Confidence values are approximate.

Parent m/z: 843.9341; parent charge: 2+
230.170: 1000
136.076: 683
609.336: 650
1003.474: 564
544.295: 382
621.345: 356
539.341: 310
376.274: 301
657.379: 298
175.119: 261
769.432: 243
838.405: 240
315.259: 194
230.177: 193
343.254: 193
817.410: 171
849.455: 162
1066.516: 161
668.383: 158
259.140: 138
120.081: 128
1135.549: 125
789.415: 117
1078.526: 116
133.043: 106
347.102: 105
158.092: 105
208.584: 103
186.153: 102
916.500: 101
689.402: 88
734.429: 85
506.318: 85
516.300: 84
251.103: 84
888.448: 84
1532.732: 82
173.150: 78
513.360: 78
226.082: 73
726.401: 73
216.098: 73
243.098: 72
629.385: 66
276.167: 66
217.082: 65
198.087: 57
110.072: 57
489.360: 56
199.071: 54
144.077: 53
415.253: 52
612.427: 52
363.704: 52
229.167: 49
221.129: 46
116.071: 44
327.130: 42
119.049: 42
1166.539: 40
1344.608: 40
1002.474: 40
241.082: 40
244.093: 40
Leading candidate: [+229.1629]-LYDLDNDGYITR, secure, 99%
PTMs: a TMT 6/10/11-plex tag on the N-terminus; Formula: C72[13C]4H116N17[15N]O25; Calculated monoisotopic mass: 1685.8464 Da; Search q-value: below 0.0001; Measured neutral mass: 1685.854 Da
Interpreted peaks: 230.170 = tag ion | 136.076 = Imm-Y | 609.336 = y5 | 621.345 = b3 | 175.119 = y1 | 838.405 = y7 | 315.259 = a1 | 343.254 = b1 | 849.455 = b5 | 1066.516 = y9 | 259.140 = y2-NH3 | 1135.549 = b8 | 1078.526 = b7 | 158.092 = y1-NH3 | 734.429 = b4 | 506.318 = b2 | 276.167 = y2 | 1344.608 = y11

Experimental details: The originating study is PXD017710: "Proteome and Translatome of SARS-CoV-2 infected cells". The biological source of the sample is Homo sapiens. Sample conditions: run type: fraction series; material: cells; fraction: 2. The proteins underwent trypsin digestion. Run on Q Exactive HF, fragmented with HCD.